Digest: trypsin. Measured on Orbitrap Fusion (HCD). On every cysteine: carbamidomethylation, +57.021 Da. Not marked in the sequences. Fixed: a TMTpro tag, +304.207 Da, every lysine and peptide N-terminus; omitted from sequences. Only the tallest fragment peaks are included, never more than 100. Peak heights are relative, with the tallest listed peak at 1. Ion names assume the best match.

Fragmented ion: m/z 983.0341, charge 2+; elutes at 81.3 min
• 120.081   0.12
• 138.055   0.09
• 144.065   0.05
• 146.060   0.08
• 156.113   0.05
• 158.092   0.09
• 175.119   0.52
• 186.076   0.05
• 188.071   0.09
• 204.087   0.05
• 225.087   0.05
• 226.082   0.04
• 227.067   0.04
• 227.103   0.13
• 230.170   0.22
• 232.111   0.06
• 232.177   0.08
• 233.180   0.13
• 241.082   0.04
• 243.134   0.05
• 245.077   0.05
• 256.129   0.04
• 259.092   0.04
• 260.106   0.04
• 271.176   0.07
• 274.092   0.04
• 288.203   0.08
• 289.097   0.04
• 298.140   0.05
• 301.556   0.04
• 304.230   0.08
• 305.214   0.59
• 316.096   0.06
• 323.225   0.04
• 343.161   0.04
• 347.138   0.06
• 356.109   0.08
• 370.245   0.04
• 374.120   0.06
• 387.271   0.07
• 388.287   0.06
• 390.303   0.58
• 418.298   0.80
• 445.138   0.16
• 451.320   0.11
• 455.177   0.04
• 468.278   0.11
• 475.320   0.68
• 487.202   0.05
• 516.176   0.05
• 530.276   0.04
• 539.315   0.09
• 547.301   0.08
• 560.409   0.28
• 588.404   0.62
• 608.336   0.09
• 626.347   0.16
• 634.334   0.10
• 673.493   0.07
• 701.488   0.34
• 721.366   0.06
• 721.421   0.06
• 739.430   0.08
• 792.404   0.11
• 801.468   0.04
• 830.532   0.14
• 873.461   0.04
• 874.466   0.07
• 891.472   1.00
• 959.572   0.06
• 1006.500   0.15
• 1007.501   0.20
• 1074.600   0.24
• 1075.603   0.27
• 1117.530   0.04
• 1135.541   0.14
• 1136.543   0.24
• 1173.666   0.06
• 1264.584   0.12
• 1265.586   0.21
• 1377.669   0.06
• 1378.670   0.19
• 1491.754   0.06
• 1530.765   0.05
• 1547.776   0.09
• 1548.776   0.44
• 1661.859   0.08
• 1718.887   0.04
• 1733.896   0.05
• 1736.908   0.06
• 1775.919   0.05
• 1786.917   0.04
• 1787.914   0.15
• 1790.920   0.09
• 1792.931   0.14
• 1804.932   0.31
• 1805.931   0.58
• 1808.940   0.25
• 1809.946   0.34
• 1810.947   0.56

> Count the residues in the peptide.
Its length is 15 residues.

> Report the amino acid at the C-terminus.
Arginine, written R.

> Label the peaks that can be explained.
175.119 y1, 288.203 y2, 387.271 y3, 547.301 y4, 634.334 y5, 721.366 y6, 792.404 y7, 891.472 y8, 1006.500 y9, 1135.541 y10, 1264.584 y11, 1377.669 y12, 1547.776 y14, 418.298 b1, 475.320 b2, 588.404 b3, 701.488 b4, 830.532 b5, 959.572 b6, 1074.600 b7, 1173.666 b8, 158.092 y1-NH3, 271.176 y2-NH3, 370.245 y3-NH3, 530.276 y4-NH3, 873.461 y8-H2O, 1117.530 y10-H2O, 390.303 a1, 560.409 a3, 673.493 a4, 227.067 int. ED-H2O, 232.111 int. CV-CO, 241.082 int. EE-H2O, 243.134 int. IE, 245.077 int. ED, 259.092 int. EE, 260.106 int. CV, 347.138 int. SCV, 356.109 int. EED-H2O, 374.120 int. EED, 487.202 int. IEED, 305.214 tag ion, 1075.603 b7 isotope

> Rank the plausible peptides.
LGLIEEDVASSCVLR
Conf.: confident

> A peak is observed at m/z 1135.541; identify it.
m/z 1135.541 is assigned as y10, that is, the last 10 residues (EDVASSCVLR), charge 1+.

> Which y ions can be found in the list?
y1, y2, y3, y4, y5, y6, y7, y8, y9, y10, y11, y12 and y14.